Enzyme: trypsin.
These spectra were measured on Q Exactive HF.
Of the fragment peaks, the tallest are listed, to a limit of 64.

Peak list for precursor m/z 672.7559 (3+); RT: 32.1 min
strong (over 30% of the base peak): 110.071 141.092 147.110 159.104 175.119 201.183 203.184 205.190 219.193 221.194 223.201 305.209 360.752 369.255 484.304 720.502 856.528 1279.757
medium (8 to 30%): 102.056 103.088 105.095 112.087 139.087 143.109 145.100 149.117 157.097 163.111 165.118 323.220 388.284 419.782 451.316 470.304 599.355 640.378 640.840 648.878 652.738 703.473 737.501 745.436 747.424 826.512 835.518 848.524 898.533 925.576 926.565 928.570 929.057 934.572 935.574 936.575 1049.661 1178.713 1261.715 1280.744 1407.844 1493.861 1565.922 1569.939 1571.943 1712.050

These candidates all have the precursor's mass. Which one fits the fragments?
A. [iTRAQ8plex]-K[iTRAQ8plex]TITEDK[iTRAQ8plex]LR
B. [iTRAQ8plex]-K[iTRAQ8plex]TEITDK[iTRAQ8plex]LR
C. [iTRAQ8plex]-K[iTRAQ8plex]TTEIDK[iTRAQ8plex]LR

Candidate B: [iTRAQ8plex]-K[iTRAQ8plex]TEITDK[iTRAQ8plex]LR. Count of matched b and y ions: 11 for A, 14 for B and 12 for C.

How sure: almost certain
Ion assignments: 102.056 [imm. E]; 112.087 [imm. R-17]; 175.119 [y1]; 305.209 [whole tag]; 360.752 [y3^2]; 369.255 [b1^2]; 419.782 [b2^2]; 484.304 [b3^2]; 640.378 [y8^2]; 648.878 [b6^2]; 703.473 [y3-17]; 720.502 [y3]; 737.501 [b1]; 835.518 [y4]; 856.528 [b7-17^2]; 936.575 [y5]; 1049.661 [y6]; 1178.713 [y7]; 1279.757 [y8]; 1712.050 [b7-17]